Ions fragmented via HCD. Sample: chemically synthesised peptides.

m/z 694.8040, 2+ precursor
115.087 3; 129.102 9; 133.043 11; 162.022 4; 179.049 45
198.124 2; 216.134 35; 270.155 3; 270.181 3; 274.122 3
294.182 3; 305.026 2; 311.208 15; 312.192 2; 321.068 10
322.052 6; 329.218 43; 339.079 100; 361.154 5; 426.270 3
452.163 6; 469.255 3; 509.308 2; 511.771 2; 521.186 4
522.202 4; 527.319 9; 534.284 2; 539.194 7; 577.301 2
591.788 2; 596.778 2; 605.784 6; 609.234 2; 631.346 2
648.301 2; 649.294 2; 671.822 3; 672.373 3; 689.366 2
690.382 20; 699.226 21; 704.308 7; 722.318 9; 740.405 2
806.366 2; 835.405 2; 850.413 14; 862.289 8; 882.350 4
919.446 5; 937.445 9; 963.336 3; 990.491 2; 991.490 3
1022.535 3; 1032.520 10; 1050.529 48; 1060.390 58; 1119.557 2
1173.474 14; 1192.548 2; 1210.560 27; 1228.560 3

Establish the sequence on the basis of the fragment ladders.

The neutral mass calculated from the precursor m/z 694.8040 and charge 2+ is 1387.593 Da.

The y series is read from the C-terminus and starts from water plus a proton (19.018):
y1 179.049: +160.031 = C(+57.02)
y2 339.079: +160.030 = C(+57.02)
y3 452.163: +113.084 = L/I
y4 539.194: +87.031 = S
y5 699.226: +160.032 = C(+57.02)
y6 862.289: +163.063 = Y
y7 963.336: +101.047 = T
y8 1060.390: +97.054 = P
y9 1173.474: +113.084 = L/I
What remains between the final y ion and the whole peptide (MH+)? 215.13 = tentatively K + S, order unknown

The b series goes from the N-terminus, and its starting value is a proton (1.007):
b2 216.134: +215.127 = tentatively K + S, order unknown
b3 329.218: +113.084 = L/I
b4 426.270: +97.052 = P
b5 527.319: +101.049 = T
b6 690.382: +163.063 = Y
b7 850.413: +160.031 = C(+57.02)
b8 937.445: +87.032 = S
b9 1050.529: +113.084 = L/I
b10 1210.560: +160.031 = C(+57.02)
Delta mass, final b ion to full peptide (MH+ minus water): 160.03 = C(+57.02)

What the steps support is [gap 215.127]LPTYC[Carbamidomethyl]SLC[Carbamidomethyl]C[Carbamidomethyl]; they leave the rest open. L = Leu or Ile.

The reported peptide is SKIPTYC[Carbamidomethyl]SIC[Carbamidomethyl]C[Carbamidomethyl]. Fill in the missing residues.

215.127 Da is SK, whose residues add up to 215.127.
Calculated mass 1387.593 Da; observed 1387.593 Da.

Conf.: 0.99
Assigned peaks: 179.049 y1 | 339.079 y2 | 452.163 y3 | 539.194 y4 | 699.226 y5 | 862.289 y6 | 963.336 y7 | 1060.390 y8 | 1173.474 y9 | 216.134 b2 | 329.218 b3 | 426.270 b4 | 527.319 b5 | 690.382 b6 | 850.413 b7 | 937.445 b8 | 1050.529 b9 | 1210.560 b10 | 605.784 b10^2 | 321.068 y2-H2O | 521.186 y4-H2O | 198.124 b2-H2O | 311.208 b3-H2O | 312.192 b3-NH3 | 509.308 b5-H2O | 672.373 b6-H2O | 1032.520 b9-H2O | 1192.548 b10-H2O | 596.778 b10-H2O^2 | 1022.535 a9 | 274.122 int IC[Carbamidomethyl] | 361.154 int C[Carbamidomethyl]SI | 522.202 int PTYC[Carbamidomethyl] | 609.234 int PTYC[Carbamidomethyl]S | 722.318 int PTYC[Carbamidomethyl]SI | 133.043 imm. C(cam)